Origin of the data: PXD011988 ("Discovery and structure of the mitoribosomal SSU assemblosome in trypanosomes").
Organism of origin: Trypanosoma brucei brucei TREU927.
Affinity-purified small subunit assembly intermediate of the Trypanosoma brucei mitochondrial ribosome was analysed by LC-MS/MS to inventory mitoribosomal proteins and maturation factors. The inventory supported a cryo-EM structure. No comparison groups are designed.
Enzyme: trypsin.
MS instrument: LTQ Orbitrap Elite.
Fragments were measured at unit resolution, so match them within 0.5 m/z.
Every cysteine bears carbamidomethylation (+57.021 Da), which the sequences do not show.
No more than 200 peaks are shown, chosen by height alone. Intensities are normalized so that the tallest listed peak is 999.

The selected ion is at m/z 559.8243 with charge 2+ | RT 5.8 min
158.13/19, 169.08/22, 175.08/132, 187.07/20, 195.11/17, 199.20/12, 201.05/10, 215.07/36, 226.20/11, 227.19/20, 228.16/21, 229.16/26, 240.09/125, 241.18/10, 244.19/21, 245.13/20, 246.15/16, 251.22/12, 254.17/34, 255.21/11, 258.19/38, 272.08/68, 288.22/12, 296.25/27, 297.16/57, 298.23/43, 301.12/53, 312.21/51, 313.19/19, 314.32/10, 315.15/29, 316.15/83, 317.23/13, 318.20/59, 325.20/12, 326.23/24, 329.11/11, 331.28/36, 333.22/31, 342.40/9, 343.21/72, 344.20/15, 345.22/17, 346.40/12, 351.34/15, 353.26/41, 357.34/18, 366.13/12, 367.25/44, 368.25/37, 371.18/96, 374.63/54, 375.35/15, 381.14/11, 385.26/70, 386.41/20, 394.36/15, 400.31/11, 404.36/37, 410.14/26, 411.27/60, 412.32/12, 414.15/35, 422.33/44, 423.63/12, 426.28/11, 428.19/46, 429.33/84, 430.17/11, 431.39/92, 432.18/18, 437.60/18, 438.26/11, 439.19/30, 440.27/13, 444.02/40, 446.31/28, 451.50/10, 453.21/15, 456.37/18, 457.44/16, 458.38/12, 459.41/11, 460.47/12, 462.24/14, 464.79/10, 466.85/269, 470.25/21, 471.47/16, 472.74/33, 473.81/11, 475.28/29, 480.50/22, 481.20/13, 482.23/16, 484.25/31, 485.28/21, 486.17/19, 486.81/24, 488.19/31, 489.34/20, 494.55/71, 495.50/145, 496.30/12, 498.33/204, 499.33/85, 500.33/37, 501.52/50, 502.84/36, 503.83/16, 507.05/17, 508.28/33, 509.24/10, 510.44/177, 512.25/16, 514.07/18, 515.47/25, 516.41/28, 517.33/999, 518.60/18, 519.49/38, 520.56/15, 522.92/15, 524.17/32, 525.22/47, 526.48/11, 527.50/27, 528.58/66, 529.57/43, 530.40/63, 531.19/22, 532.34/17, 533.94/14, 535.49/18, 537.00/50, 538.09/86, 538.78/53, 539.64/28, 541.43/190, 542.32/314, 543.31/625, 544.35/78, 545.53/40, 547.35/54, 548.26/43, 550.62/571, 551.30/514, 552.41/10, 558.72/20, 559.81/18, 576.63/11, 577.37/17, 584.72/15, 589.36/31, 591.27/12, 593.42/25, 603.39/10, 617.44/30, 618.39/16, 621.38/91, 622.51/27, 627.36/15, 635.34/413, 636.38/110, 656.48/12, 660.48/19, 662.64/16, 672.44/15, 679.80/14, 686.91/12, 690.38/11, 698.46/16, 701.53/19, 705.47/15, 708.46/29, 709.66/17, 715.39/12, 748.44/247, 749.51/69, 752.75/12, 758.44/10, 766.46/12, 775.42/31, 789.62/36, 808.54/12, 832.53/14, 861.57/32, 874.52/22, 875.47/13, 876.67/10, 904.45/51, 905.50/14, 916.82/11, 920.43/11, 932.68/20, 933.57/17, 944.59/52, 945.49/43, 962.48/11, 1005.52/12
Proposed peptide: VSAILHSVHR (99%)
Modified residues: none
Formula: C49H83N17O13
Calculated monoisotopic mass: 1117.6356 Da
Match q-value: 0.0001
Species: Trypanosoma brucei
Measured neutral mass: 1117.634 Da
Residues the ladder does not order: none
Interpreted peaks:
- 169.08: b2-H2O
- 175.08: y1
- 240.09: b3-H2O
- 258.19: b3
- 312.21: y2
- 343.21: a4
- 353.26: b4-H2O
- 371.18: b4
- 411.27: y3
- 412.32: y3 isotope
- 431.39: y7^2
- 466.85: y8^2
- 484.25: b5
- 498.33: y4
- 499.33: y4 isotope
- 510.44: y9^2
- 550.62: precursor-H2O^2
- 621.38: b6
- 622.51: b6 isotope
- 635.34: y5
- 636.38: y5 isotope
- 708.46: b7
- 709.66: b7 isotope
- 748.44: y6
- 749.51: y6 isotope
- 861.57: y7
- 944.59: b9